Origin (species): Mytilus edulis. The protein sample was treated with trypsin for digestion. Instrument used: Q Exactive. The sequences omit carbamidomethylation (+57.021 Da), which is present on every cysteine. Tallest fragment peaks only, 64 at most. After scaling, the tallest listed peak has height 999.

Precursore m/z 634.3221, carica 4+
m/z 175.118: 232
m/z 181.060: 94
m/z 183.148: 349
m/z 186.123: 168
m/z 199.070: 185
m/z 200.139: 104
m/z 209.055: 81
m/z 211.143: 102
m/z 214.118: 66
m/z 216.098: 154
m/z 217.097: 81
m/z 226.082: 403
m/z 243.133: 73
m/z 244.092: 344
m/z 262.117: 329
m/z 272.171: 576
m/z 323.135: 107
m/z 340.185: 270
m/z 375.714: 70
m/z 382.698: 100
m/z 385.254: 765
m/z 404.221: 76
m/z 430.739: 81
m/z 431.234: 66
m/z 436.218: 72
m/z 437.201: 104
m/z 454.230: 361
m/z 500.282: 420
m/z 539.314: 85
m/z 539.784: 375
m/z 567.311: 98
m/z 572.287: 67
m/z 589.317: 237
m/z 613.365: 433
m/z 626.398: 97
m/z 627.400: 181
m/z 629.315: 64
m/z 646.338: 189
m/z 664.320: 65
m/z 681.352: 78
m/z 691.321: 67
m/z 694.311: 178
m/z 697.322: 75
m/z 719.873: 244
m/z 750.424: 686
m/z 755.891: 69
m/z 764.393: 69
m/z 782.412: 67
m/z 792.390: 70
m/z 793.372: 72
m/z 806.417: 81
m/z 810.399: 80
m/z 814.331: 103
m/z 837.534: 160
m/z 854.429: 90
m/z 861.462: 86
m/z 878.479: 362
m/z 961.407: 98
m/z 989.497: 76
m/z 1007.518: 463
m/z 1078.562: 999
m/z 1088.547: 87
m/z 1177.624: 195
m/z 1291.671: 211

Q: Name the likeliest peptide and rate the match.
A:
  ENPLENLNTAFNVAEQHLDIPR 99%

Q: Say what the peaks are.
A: 175.118 y1 | 183.148 internal PL-CO | 186.123 internal NV-CO | 211.143 internal PL | 214.118 internal NV | 216.098 a2 | 226.082 b2-H2O | 243.133 internal LE | 244.092 b2 | 262.117 internal FN | 272.171 y2 | 323.135 b3-H2O | 340.185 internal PLE | 375.714 y6^2 | 385.254 y3 | 430.739 y7-H2O^2 | 436.218 b4-H2O | 437.201 b4-NH3 | 454.230 b4 | 500.282 y4 | 539.784 y9^2 | 567.311 internal PLENL | 589.317 y10^2 | 613.365 y5 | 646.338 y11^2 | 681.352 internal PLENLN | 719.873 y12^2 | 750.424 y6 | 764.393 y20^3 | 792.390 b7-H2O | 793.372 b7-NH3 | 810.399 b7 | 854.429 y15-NH3^2 | 861.462 y7-NH3 | 878.479 y7 | 1007.518 y8 | 1078.562 y9 | 1088.547 y19-H2O^2 | 1177.624 y10 | 1291.671 y11

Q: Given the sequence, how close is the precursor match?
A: The m/z calculates to 634.3213, so the error is +1.3 ppm.

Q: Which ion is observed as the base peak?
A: What appears at m/z 1078.562 is y9, namely the last 9 residues (AEQHLDIPR), charge 1+.